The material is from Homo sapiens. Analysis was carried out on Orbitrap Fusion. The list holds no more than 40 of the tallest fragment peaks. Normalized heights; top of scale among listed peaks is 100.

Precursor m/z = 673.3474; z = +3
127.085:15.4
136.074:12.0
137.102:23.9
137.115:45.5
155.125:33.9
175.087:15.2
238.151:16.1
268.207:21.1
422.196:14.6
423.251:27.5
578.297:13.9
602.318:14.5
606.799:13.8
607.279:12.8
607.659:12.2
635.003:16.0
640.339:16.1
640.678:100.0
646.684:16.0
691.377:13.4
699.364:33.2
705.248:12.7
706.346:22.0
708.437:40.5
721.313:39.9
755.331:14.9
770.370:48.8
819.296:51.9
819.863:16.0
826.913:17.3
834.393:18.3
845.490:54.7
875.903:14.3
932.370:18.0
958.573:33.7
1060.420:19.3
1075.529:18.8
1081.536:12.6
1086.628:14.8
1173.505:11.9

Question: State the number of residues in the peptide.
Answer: The peptide has 18 residues.

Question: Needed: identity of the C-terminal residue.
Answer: K, lysine.

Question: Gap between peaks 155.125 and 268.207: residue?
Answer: The gap amounts to 113.082; the matching residue is leucine or isoleucine (L/I) at residue mass 113.084.

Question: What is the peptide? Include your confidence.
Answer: R[+10.0083]AS[+79.9663]DGGANIQLHAQQLLK[+8.0142] (99%)

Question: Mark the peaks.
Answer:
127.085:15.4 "?"
136.074:12.0 "?"
137.102:23.9 "?"
137.115:45.5 "y1-H2O"
155.125:33.9 "y1"
175.087:15.2 "?"
238.151:16.1 "b2"
268.207:21.1 "y2"
422.196:14.6 "b4-H3PO4"
423.251:27.5 "y7^2+"
578.297:13.9 "?"
602.318:14.5 "?"
606.799:13.8 "b12-H3PO4^2+"
607.279:12.8 "b7-H3PO4"
607.659:12.2 "?"
635.003:16.0 "?"
640.339:16.1 "?"
640.678:100.0 "precursor-H3PO4^3+"
646.684:16.0 "?"
691.377:13.4 "?"
699.364:33.2 "?"
705.248:12.7 "b7"
706.346:22.0 "b14-H3PO4^2+"
708.437:40.5 "y6"
721.313:39.9 "b8-H3PO4"
755.331:14.9 "b14^2+"
770.370:48.8 "b15-H3PO4^2+"
819.296:51.9 "b8"
819.863:16.0 "?"
826.913:17.3 "b16-H3PO4^2+"
834.393:18.3 "b9-H3PO4"
845.490:54.7 "y7"
875.903:14.3 "b16^2+"
932.370:18.0 "b9"
958.573:33.7 "y8"
1060.420:19.3 "b10"
1075.529:18.8 "b11-H3PO4"
1081.536:12.6 "?"
1086.628:14.8 "y9"
1173.505:11.9 "b11"

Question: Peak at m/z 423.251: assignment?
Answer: Ion: y7^2+. m/z: 423.251. Corresponds to the last 7 residues (HAQQLLK), charge 2+.

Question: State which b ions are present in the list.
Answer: b2, b7, b8, b9, b10, b11, b14 and b16.

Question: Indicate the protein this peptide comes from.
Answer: Serine/threonine-protein kinase SIK3 (SIK3, Q9Y2K2), residues 549 to 566.

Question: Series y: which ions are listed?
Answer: y1, y2, y6, y7, y8 and y9.